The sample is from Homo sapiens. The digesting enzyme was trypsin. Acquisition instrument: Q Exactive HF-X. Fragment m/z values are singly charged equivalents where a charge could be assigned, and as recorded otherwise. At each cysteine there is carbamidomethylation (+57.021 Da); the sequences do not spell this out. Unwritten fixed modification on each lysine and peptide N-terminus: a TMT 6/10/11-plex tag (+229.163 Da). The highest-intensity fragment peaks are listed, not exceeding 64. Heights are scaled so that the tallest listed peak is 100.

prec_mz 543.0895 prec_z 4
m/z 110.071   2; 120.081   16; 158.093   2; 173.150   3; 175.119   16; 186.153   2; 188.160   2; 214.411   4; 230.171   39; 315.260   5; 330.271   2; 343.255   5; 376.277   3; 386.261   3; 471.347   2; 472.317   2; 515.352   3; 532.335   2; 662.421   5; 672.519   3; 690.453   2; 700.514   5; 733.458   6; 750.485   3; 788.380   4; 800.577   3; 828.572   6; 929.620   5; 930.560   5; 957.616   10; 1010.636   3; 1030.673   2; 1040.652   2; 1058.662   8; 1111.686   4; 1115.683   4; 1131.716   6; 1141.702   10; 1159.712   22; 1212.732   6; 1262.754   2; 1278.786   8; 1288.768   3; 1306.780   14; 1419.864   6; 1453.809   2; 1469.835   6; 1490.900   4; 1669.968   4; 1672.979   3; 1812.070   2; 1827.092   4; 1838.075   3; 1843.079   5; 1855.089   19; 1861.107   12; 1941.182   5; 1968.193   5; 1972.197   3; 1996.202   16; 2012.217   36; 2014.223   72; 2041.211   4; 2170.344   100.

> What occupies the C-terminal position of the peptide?
Arginine (R).

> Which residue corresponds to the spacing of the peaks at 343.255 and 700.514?
It works out to 357.259, which fits lysine (K) with a TMT 6/10/11-plex tag (residue mass 357.258).

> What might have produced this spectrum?
LKQETTFLAFKR
Confidence: 99%
Other possibilities: -

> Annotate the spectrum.
imm. F at 120.08; y1-17 at 158.09; y1 at 175.12; intact tag at 230.17; a1 at 315.26; b1 at 343.26; y2-17 at 515.35; y3-17 at 662.42; a2 at 672.52; b2 at 700.51; y4-17 at 733.46; y4 at 750.49; a3 at 800.58; b3 at 828.57; a4 at 929.62; b4 at 957.62; y6 at 1010.64; a5 at 1030.67; b5-18 at 1040.65; b5 at 1058.66; y7 at 1111.69; a6 at 1131.72; b6-18 at 1141.70; b6 at 1159.71; y8 at 1212.73; a7 at 1278.79; b7-18 at 1288.77; b7 at 1306.78; b8 at 1419.86; y10 at 1469.84; b9 at 1490.90; y11 at 1827.09